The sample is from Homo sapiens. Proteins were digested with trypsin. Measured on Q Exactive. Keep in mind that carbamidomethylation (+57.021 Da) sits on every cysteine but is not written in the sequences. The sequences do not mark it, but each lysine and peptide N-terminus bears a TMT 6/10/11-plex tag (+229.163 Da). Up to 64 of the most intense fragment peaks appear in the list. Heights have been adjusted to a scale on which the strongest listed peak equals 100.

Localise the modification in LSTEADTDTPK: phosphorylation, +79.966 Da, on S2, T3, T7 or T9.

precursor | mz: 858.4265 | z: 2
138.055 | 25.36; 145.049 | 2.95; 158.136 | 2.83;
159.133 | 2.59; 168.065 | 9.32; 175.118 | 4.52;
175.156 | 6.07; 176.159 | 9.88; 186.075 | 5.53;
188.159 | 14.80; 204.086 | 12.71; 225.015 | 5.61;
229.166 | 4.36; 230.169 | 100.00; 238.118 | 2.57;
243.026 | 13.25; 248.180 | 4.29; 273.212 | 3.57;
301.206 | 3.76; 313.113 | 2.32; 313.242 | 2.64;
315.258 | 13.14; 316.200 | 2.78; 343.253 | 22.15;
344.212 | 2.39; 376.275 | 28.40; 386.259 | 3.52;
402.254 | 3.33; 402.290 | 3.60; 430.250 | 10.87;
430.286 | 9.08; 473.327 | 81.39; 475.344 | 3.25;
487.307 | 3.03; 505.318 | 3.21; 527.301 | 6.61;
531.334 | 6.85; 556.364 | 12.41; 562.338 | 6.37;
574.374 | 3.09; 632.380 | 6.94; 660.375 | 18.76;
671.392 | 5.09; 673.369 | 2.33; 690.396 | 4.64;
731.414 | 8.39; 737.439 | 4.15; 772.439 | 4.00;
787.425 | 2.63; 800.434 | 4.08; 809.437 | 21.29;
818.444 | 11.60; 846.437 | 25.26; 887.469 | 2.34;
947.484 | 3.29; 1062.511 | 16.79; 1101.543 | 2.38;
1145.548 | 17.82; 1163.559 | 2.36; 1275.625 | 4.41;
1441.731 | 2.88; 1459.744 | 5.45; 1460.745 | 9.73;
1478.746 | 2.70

The site is T9, and the peptide is written LSTEADTDT[+79.9663]PK. When tested against b7 at 947.484 and b8 at 1062.511, the placement at T9 holds and the placement at T7 does not. A fit to b4 at 660.375, b6 at 846.437 and b8 at 1062.511 is obtained with T9 and not with T3. The modification must be on T9, not on S2, to fit b4 at 660.375, b6 at 846.437 and b8 at 1062.511.

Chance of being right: 0.99
Labelled peaks: 230.169 (intact tag); 315.258 (a1); 343.253 (b1); 376.275 (y1); 402.290 (a2); 430.286 (b2); 473.327 (y2); 531.334 (b3); 556.364 (y3-H3PO4); 632.380 (a4); 660.375 (b4); 671.392 (y4-H3PO4); 731.414 (b5); 772.439 (y5-H3PO4); 809.437 (prec-H3PO4 2+); 818.444 (a6); 846.437 (b6); 887.469 (y6-H3PO4); 947.484 (b7); 1062.511 (b8); 1145.548 (b9-H3PO4); 1275.625 (y10-H3PO4)